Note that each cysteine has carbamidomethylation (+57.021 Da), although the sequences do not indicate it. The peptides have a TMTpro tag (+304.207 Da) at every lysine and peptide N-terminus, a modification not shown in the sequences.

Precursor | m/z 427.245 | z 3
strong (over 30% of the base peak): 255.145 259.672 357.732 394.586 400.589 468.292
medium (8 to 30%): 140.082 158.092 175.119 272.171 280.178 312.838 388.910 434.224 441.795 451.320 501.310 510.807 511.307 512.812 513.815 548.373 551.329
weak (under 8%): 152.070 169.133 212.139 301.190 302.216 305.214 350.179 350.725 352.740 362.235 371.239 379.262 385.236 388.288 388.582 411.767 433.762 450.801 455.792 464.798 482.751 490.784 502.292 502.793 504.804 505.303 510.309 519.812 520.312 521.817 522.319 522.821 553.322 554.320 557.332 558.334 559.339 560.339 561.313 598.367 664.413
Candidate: GRIT[Phospho]PVPR - 99%
PTMs: phosphorylation on T4
Molecular formula: C47[13C]7H96N15[15N]2O16P
Calculated mass: 1278.7134 Da
Share of listed intensity explained: 54%
Cleavages seen: 6 of 7
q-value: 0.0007
Protein match: KAT8 regulatory NSL complex subunit 2 (KANSL2, Q9H9L4)
Protein's organism: Homo sapiens
Residues whose order the peaks leave open: I3-T4
Annotated peaks: 158.092 is y1-NH3, 175.119 is y1, 255.145 is y2-NH3, 259.672 is b2 2+, 272.171 is y2, 305.214 is tag ion, 357.732 is b4-H3PO4 2+, 362.235 is b1, 371.239 is y3, 394.586 is prec-H3PO4 3+, 455.792 is b6-H3PO4 2+, 468.292 is y4, 501.310 is b2-NH3, 551.329 is y5-H3PO4, 664.413 is y6-H3PO4

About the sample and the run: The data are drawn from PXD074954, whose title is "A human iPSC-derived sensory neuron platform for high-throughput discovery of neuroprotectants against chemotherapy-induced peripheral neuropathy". The sample was prepared from Homo sapiens. Digestion protease: trypsin. The fragmentation method was HCD, and the measurements were made on Orbitrap Ascend.